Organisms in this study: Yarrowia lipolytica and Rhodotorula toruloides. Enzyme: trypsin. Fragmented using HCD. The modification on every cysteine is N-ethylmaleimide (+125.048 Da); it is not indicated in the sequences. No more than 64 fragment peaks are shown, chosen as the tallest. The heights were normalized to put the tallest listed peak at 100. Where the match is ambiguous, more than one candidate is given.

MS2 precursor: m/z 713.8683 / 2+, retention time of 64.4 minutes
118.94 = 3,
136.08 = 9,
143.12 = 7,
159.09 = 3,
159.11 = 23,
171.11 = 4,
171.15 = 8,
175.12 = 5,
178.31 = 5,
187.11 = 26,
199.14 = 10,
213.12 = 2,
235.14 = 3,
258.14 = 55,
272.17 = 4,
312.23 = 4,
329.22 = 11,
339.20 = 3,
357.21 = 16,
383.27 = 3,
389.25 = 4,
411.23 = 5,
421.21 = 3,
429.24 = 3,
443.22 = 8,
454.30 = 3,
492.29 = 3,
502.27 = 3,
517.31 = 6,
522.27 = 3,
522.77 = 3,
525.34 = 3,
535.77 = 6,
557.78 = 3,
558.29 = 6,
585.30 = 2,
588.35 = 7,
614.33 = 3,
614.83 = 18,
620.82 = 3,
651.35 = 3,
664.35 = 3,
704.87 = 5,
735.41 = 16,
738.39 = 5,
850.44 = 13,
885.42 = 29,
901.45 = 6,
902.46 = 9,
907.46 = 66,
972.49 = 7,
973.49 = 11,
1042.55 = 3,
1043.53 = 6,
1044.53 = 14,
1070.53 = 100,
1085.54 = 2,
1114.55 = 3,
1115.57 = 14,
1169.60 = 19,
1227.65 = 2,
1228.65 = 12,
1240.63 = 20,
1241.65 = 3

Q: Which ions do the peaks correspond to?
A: 175.12: y1 +R | 389.25: y3 +TL | 517.31: y4 +Q | 588.35: y5 +A | 735.41: y6 +F | 850.44: y7 +D | 907.46: y8 +G | 1070.53: y9 +Y | 535.77: y9++ | 1169.60: y10 +V | 585.30: y10++ | 1240.63: y11 +A | 620.82: y11++ | 187.11: b2 +SV | 258.14: b3 +A | 357.21: b4 +V | 339.20: b4-H2O | 502.27: b5-H2O | 159.11: a2 | 329.22: a4 | 143.12: internal VA-CO | 171.11: internal VA | 136.08: imm. Y

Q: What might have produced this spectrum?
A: SVAVYGDFAQTLR
Confidence in the match: 0.99

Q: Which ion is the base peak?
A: m/z: 1070.53 | Ion: y9 | Description: the last 9 residues (YGDFAQTLR), charge 1+

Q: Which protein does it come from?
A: assimilatory sulfite reductase (NADPH) (FGENESH: predicted gene_1.333, A0A0K3C730, Rhodotorula toruloides), residues 704 to 716; it is shared, with other genes numbering 3.

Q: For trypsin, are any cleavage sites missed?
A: No.